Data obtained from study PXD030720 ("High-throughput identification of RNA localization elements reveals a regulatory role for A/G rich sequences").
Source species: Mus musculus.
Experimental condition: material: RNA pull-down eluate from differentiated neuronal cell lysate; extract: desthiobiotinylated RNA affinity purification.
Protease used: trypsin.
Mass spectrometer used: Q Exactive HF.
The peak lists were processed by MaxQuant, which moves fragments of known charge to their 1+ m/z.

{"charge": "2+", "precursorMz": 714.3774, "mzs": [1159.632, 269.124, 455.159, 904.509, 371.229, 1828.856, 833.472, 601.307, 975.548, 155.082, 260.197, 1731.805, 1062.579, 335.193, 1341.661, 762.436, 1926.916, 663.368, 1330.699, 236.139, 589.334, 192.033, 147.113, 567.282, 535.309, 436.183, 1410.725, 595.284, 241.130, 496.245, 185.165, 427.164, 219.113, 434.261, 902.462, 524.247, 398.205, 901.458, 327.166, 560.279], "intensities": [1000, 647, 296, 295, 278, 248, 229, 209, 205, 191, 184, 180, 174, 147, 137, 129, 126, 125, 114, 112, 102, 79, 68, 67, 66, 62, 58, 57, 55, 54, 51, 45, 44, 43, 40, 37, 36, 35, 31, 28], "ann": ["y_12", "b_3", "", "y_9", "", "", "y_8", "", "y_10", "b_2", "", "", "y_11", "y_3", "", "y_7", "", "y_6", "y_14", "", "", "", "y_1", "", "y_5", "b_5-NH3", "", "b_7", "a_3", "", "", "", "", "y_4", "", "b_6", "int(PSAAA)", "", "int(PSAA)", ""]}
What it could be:
  PGNPSAAAVQTVSTK - secure
Modified residues: none
Molecular formula: C60H102N18O22
Calculated monoisotopic mass: 1426.7416 Da
Matched intensity: 61%
Backbone bonds with an ion: 13 of 14
Protein match: Bifunctional glutamate/proline--tRNA ligase (Eprs1, Q8CGC7)
Organism: Mus musculus
Order taken from the database: S13-T14